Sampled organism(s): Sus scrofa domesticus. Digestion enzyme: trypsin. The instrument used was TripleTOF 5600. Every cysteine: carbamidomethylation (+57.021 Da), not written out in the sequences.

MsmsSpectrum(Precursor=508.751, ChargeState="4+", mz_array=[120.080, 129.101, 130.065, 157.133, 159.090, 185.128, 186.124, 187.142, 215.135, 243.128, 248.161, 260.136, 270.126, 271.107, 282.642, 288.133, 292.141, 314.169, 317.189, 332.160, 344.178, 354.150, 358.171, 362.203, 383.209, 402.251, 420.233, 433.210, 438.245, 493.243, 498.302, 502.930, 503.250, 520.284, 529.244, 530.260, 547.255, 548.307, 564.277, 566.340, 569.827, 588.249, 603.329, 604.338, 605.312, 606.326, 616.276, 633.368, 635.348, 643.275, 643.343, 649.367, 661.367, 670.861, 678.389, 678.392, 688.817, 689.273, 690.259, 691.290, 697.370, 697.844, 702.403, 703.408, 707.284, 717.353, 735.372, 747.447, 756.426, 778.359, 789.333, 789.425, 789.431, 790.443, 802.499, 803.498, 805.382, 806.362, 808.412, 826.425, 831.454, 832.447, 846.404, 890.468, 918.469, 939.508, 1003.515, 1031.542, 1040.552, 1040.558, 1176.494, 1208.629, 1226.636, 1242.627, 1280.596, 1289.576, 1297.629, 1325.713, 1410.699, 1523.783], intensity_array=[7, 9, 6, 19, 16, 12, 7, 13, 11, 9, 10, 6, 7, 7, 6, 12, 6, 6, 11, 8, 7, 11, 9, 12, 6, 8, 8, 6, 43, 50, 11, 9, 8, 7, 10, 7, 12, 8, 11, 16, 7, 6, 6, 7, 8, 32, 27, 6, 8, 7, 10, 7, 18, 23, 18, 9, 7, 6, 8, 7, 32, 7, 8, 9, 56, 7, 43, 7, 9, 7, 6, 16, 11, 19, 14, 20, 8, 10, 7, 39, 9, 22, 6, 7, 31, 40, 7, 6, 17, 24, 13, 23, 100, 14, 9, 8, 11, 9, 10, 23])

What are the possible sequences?
ALM[Oxidation]TNCVWTIEMKPGHK, high, 99%

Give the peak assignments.
1226.636 = y10; 707.284 = b6; 438.245 = y4; 939.508 = y8; 826.425 = y7; 1040.558 = y9; 1208.629 = y10-H2O; 157.133 = a2; 566.340 = y5; 159.090 = Imm-W; 185.128 = b2; 547.255 = b5; 806.362 = b7; 529.244 = b5-H2O; 129.101 = y1-H2O; 1325.713 = y11; 605.312 = y10-NH3++; 690.259 = b6-NH3; 420.233 = y4-H2O; 332.160 = b3; 530.260 = int. WTIE; 808.412 = y7-H2O; 778.359 = a7; 433.210 = b4; 846.404 = b14++; 689.273 = b6-H2O; 292.141 = int. PGH; 789.333 = b7-NH3

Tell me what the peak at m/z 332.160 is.
The signal at m/z 332.160 corresponds to b3, namely the first 3 residues (ALM), charge 1+.